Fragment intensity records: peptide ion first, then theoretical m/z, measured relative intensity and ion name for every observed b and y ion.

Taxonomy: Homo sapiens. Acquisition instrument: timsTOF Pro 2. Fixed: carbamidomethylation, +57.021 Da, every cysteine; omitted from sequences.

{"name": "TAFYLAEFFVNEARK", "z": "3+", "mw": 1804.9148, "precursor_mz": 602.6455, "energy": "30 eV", "peaks": [[303.214, 243, "y2"], [320.160, 396, "b3"], [358.706, 250, "y6(2+)"], [374.251, 147, "y3"], [432.240, 326, "y7(2+)"], [483.224, 171, "b4"], [503.294, 202, "y4"], [505.775, 208, "y8(2+)"], [570.296, 210, "y9(2+)"], [596.308, 162, "b5"], [605.814, 519, "y10(2+)"], [617.337, 454, "y5"], [662.356, 929, "y11(2+)"], [667.345, 219, "b6"], [716.405, 721, "y6"], [743.888, 858, "y12(2+)"], [796.388, 160, "b7"], [817.422, 999, "y13(2+)"], [852.941, 188, "y14(2+)"], [863.473, 484, "y7"], [943.456, 74, "b8"], [1010.542, 631, "y8"], [1090.524, 132, "b9"], [1139.584, 410, "y9"], [1210.621, 360, "y10"], [1323.706, 186, "y11"]]}

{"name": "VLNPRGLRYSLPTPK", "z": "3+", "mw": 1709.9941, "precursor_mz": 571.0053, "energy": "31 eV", "peaks": [[244.166, 321, "y2"], [327.203, 321, "b3"], [345.213, 255, "y3"], [453.785, 291, "b8(2+)"], [555.350, 299, "y5"], [566.330, 301, "y10(2+)"], [578.833, 266, "b10(2+)"], [580.357, 192, "b5"], [635.375, 357, "b11(2+)"], [683.901, 303, "b12(2+)"], [692.907, 266, "y12(2+)"], [734.425, 999, "b13(2+)"], [749.928, 218, "y13(2+)"], [782.952, 238, "b14(2+)"], [805.445, 147, "y7"], [961.547, 215, "y8"]]}

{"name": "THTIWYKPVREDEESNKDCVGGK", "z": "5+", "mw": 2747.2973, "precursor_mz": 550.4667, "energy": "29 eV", "peaks": [[239.114, 965, "b2"], [261.156, 873, "y3"], [340.162, 562, "b3"], [453.246, 739, "b4"], [520.255, 504, "y5"], [635.282, 218, "y6"], [639.325, 327, "b5"], [763.377, 420, "y7"], [861.392, 663, "y15(2+)"], [909.918, 739, "y16(2+)"], [936.450, 613, "b15(2+)"], [993.471, 604, "b16(2+)"], [1148.537, 999, "y19(2+)"]]}

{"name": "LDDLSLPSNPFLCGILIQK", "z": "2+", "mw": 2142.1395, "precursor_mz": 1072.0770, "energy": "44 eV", "peaks": [[388.255, 575, "y3"], [457.229, 890, "b4"], [501.340, 342, "y4"], [544.261, 999, "b5"], [614.424, 520, "y5"], [657.345, 534, "b6"], [671.445, 342, "y6"], [831.476, 554, "y7"], [841.430, 62, "b8"], [944.560, 637, "y8"], [955.473, 575, "b9"], [1052.526, 438, "b10"], [1188.681, 383, "y10"], [1302.724, 137, "y11"], [1486.809, 233, "y13"], [1642.815, 424, "b15"]]}

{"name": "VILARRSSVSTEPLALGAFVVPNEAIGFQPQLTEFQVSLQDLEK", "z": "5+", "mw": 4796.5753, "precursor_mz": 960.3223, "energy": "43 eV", "peaks": [[504.266, 392, "y4"], [603.822, 535, "y10(2+)"], [632.325, 380, "y5"], [650.373, 523, "b12(2+)"], [698.899, 624, "b13(2+)"], [745.409, 297, "y6"], [790.960, 666, "b15(2+)"], [832.441, 844, "y7"], [876.012, 363, "b17(2+)"], [887.965, 624, "y15(2+)"], [911.531, 797, "b18(2+)"], [931.509, 280, "y8"], [951.994, 738, "y16(2+)"], [985.065, 464, "b19(2+)"], [1034.599, 630, "b20(2+)"], [1059.568, 297, "y9"], [1084.134, 999, "b21(2+)"], [1206.636, 297, "y10"], [1335.679, 505, "y11"], [1346.263, 470, "b26(2+)"], [1365.703, 636, "y24(2+)"], [1436.727, 404, "y12"], [1552.801, 595, "y28(2+)"]]}

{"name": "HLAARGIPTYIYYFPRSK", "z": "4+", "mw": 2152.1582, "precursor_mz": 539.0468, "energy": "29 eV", "peaks": [[251.150, 404, "b2"], [317.687, 417, "y5(2+)"], [360.219, 400, "b7(2+)"], [408.746, 505, "b8(2+)"], [459.269, 550, "b9(2+)"], [480.751, 392, "y7(2+)"], [487.299, 946, "y4"], [537.293, 676, "y8(2+)"], [540.801, 999, "b10(2+)"], [597.343, 332, "b11(2+)"], [634.367, 526, "y5"], [669.348, 457, "y10(2+)"], [678.875, 388, "b12(2+)"], [717.874, 453, "y11(2+)"], [719.431, 344, "b7"], [760.406, 417, "b13(2+)"], [797.430, 477, "y6"], [917.532, 328, "b9"], [960.494, 599, "y7"], [960.518, 40, "b16(2+)"], [1073.578, 404, "y8"], [1080.595, 275, "b10"]]}